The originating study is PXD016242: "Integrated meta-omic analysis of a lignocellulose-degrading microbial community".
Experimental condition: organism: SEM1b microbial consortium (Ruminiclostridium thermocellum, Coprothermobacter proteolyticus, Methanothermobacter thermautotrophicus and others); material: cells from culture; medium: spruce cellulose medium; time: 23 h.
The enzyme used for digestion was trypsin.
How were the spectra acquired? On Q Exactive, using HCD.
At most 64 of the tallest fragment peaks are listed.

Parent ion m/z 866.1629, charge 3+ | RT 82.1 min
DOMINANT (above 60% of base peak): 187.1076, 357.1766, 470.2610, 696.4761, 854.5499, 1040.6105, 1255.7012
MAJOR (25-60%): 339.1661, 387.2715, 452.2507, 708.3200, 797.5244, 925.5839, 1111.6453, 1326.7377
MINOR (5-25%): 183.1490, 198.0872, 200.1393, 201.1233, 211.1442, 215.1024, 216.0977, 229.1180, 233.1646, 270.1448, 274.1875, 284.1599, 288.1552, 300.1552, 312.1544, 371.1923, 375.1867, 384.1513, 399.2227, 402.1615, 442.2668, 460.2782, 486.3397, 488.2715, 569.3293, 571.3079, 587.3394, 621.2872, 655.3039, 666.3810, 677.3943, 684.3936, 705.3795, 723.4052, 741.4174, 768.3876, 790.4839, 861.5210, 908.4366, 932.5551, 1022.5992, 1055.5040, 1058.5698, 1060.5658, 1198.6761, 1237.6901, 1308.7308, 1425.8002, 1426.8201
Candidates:
  SVTSIVATLADLVAGSADAGTPIVLVR: 99%
Modifications: none | Molecular formula: C114H198N30O38 | Matched intensity: 70% | Source protein: Coenzyme F420:L-glutamate ligase-like domain-containing protein (TEPIRE1_2374, F4LRY9) | Taxon: Tepidanaerobacter acetatoxydans | Observed mass: 2595.467 Da
Peaks accounted for: y8 854.5499, y6 696.4761, y10 1040.6105, y13 1255.7012, b2 187.1076, b4-H2O 357.1766, b5-H2O 470.2610, y14 1326.7377, y9 925.5839, y11 1111.6453, y7 797.5244, y3 387.2715, y14-H2O 1308.7308, b5 488.2715, internal LAD 300.1552, y12 1198.6761, b3 288.1552, internal VT 201.1233, y13-H2O 1237.6901, y4 486.3397, internal AGS-H2O 198.0872, b4 375.1867, b6 587.3394, b6-H2O 569.3293, y2 274.1875, a5 460.2782, internal AGS 216.0977, b3-H2O 270.1448, y15 1425.8002, internal PI-CO 183.1490, internal DL 229.1180, b8-H2O 741.4174, internal PI 211.1442, internal ADLV 399.2227, y10-H2O 1022.5992, b11 1058.5698